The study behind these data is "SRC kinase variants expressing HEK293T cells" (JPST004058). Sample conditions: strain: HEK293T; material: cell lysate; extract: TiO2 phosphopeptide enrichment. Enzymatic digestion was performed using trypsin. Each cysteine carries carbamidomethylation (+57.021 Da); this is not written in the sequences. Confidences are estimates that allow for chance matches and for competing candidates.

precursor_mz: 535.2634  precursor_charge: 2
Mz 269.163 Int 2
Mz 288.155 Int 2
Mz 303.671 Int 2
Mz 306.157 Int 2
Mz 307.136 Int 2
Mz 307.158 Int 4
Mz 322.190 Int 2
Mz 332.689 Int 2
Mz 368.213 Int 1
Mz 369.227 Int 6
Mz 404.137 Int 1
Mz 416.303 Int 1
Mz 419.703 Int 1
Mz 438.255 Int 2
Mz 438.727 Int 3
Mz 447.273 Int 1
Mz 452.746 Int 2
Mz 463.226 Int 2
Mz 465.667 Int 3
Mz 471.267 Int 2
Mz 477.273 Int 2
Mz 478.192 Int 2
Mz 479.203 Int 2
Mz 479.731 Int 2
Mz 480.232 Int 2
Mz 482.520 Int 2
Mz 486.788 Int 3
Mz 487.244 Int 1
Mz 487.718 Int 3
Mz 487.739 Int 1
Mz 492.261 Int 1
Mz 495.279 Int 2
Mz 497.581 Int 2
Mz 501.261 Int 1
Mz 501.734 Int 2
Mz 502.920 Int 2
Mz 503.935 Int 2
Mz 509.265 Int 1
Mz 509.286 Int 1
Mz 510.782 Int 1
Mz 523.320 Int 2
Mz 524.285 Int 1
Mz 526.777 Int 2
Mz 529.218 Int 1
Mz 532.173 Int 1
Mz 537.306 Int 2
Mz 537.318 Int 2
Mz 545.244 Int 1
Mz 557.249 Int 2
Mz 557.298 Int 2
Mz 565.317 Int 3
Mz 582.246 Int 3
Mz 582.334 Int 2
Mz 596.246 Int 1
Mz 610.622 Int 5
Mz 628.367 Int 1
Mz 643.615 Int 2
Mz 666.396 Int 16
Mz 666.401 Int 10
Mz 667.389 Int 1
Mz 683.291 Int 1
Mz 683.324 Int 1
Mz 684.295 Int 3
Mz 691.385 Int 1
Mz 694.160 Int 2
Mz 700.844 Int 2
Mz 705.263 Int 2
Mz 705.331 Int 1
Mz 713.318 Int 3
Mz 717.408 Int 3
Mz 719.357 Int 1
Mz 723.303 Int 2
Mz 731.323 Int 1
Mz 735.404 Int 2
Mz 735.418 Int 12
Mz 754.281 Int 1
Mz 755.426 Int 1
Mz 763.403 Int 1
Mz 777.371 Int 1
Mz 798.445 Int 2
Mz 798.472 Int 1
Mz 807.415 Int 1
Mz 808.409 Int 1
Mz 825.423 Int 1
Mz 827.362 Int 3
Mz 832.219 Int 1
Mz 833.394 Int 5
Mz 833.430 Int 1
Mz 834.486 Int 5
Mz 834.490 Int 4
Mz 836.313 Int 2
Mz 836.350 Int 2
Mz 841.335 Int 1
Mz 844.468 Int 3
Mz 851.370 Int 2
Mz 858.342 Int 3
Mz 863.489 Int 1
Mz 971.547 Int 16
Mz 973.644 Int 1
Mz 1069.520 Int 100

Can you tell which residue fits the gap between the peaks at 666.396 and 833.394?
The separation is 166.998, consistent with serine (S) with phosphorylation at residue mass 166.998.

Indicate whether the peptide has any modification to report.
Yes, the peptide has phosphorylation on S3.

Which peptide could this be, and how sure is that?
HVS(+79.97)PVTPPR, 0.99

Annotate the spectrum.
306.157 b3-H3PO4
368.213 y7-H3PO4^2+
369.227 y3
404.137 b3
582.246 b5-H2O
666.396 y6
683.291 b6-H2O
735.418 y7-H3PO4
833.394 y7
834.486 y8-H3PO4
1069.520 precursor

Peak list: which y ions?
y3, y6 and y7.

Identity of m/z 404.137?
That peak, m/z 404.137, is b3: the first 3 residues (HVS), charge 1+.